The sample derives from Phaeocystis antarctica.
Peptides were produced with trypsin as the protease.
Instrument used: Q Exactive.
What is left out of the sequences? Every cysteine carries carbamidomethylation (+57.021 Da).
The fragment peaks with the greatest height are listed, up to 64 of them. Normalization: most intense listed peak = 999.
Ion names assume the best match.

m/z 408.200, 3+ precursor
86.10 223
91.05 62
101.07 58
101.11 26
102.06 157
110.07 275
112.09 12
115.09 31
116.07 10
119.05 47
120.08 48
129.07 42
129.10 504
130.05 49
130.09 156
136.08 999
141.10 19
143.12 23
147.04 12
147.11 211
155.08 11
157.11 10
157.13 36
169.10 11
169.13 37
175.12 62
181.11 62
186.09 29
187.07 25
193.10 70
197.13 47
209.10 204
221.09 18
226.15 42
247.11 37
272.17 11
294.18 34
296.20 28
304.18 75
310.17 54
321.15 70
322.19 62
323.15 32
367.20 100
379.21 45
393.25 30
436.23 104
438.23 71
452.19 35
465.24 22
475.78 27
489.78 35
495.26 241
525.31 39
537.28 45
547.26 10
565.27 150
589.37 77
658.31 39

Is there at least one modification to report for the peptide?
No, there is none to report.

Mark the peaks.
y1 at 147.11, y2 at 310.17, y3 at 367.20, y4 at 438.23, y5 at 495.26, y6 at 658.31, b2 at 209.10, b3 at 322.19, b4 at 379.21, b5 at 436.23, b6 at 565.27, y1-H2O at 129.10, y1-NH3 at 130.09, b3-H2O at 304.18, b6-H2O at 547.26, a2 at 181.11, a6 at 537.28, int. GA-CO at 101.07, int. GA at 129.07, int. GAG at 186.09, int. GE at 187.07, int. YG-CO at 193.10, int. YG at 221.09, Imm-L/I at 86.10, Imm-K at 101.11, Imm-E at 102.06, Imm-H at 110.07, Imm-Y at 136.08

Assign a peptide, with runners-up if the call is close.
HAIGGEYGAGYK, probability 0.99

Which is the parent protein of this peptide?
EF-hand domain-containing protein (PANT1444_LOCUS1744, A0A7S0HCV4), residues 160 to 171.